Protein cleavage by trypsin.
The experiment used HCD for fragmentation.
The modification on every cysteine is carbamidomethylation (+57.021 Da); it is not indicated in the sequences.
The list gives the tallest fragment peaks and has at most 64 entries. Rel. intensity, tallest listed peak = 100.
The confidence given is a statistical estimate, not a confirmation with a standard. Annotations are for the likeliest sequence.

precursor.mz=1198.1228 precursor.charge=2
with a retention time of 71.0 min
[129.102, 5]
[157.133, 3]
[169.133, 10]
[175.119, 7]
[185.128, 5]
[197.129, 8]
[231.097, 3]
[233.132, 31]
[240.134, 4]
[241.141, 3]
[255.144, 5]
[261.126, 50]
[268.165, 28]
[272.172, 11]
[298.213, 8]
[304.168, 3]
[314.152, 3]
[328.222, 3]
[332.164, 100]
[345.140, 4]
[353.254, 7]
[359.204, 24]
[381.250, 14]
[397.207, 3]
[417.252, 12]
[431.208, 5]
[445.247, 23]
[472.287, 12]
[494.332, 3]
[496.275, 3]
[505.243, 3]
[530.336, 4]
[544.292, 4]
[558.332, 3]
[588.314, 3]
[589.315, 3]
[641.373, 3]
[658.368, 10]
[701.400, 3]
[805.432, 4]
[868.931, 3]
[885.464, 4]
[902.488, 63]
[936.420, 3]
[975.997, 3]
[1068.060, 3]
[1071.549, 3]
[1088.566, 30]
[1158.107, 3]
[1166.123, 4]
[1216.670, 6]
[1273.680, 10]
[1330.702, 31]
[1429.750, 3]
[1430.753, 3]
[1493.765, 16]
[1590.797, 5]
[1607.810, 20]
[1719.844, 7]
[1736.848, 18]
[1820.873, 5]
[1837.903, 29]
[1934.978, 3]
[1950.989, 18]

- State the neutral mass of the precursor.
  2394.231 Da, i.e. (m/z − 1.00728) × 2.

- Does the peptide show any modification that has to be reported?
  Yes. Mods: oxidation on M1.

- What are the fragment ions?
  332.164 [b3] | 902.488 [y7] | 261.126 [b2] | 233.132 [a2] | 1330.702 [y11] | 1088.566 [y8] | 1837.903 [y15] | 268.165 [b3-CH4SO] | 359.204 [y3] | 445.247 [b4] | 1607.810 [y13] | 1950.989 [y16] | 1736.848 [y14] | 381.250 [b4-CH4SO] | 472.287 [y4] | 417.252 [a4] | 272.172 [y2] | 658.368 [y5] | 1273.680 [y10] | 197.129 [b2-CH4SO] | 298.213 [int(IAI)] | 175.119 [y1] | 1719.844 [b15-H2O] | 1216.670 [y9] | 1820.873 [y15-NH3] | 185.128 [int(IA)] | 1590.797 [b14] | 431.208 [int(WPF)] | 255.144 [y2-NH3] | 805.432 [y6] | 885.464 [y7-NH3] | 544.292 [int(PFWL)] | 345.140 [int(TEN)] | 1166.123 [parent-CH4SO²⁺] | 530.336 [a5] | 494.332 [b5-CH4SO] | 1068.060 [y18²⁺] | 975.997 [y16²⁺] | 868.931 [y14²⁺] | 157.133 [int(IA-CO)] | 231.097 [int(TE)] | 328.222 [int(ILT)] | 1430.753 [b13-CH4SO iso1] | 558.332 [b5] | 1429.750 [b13-CH4SO] | 314.152 [b3-H2O] | 641.373 [b6-H2O] | 304.168 [a3] | 1071.549 [y8-NH3]

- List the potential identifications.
  - M(+15.99)IAILTENYGGKWPFWLSPR	confident

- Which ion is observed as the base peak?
  m/z: 332.164 | Ion: b3 | Description: the first 3 residues (MIA), charge 1+

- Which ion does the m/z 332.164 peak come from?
  m/z 332.164 is identified as b3, representing the first 3 residues (MIA), charge 1+.

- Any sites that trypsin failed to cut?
  missed=1; after K12.